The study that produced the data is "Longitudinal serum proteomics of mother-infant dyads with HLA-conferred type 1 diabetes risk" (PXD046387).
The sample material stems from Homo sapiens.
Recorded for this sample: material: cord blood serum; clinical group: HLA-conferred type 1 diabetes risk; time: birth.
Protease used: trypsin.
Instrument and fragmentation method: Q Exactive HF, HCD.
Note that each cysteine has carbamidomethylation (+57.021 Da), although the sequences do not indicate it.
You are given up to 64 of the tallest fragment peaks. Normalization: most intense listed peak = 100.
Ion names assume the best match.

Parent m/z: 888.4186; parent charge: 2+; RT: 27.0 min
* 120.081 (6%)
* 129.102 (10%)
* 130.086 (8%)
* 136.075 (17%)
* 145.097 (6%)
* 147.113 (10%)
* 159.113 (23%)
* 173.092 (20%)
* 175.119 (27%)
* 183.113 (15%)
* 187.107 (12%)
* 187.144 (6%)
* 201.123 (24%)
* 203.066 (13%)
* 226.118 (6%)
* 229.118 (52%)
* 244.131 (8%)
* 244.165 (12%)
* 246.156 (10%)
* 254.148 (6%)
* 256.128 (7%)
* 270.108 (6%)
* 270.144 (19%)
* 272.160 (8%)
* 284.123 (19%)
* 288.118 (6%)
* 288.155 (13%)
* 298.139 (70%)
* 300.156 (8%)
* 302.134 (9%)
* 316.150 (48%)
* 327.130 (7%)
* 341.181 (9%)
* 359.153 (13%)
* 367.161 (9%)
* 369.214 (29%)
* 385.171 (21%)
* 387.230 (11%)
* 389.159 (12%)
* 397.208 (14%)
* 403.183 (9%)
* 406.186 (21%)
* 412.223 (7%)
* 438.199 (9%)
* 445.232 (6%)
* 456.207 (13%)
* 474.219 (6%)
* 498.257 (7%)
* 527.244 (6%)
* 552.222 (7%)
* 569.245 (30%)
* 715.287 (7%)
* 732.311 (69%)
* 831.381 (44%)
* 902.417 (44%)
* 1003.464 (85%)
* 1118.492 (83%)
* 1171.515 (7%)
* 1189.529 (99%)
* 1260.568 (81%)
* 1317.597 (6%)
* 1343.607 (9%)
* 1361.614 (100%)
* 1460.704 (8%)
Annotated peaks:
  175.119 y1 +R
  246.156 y2 +A
  406.186 y3 +C
  569.245 y4 +Y
  732.311 y5 +Y
  831.381 y6 +V
  902.417 y7 +A
  1003.464 y8 +T
  1118.492 y9 +D
  1189.529 y10 +A
  1260.568 y11 +A
  1361.614 y12 +T
  201.123 b2 +LS
  316.150 b3 +S(+27.99)
  389.159 y3-NH3
  552.222 y4-NH3
  715.287 y5-NH3
  1171.515 y10-H2O
  1343.607 y12-H2O
  183.113 b2-H2O
  298.139 b3-H2O
  397.208 b4-H2O
  498.257 b5-H2O
  288.155 a3
  145.097 int. TA-CO
  173.092 int. TA
  203.066 int. SS(+27.99)
  254.148 int. VTA-H2O
  270.108 int. ADT-H2O
  272.160 int. VTA
  284.123 int. SS(+27.99)V-H2O
  288.118 int. ADT
  302.134 int. SS(+27.99)V
  359.153 int. TAAD
  403.183 int. SS(+27.99)VT
  136.075 imm Y
Hits:
1. LSS(+27.99)VTAADTAVYYCAR (prob. 0.70)
2. (+27.99)-LSSVTAADTAVYYCAR (prob. 0.15)
3. LS(+27.99)SVTAADTAVYYCAR (prob. 0.05)
Same sequence; the site is what is uncertain.
Precursor neutral mass: 1774.823 Da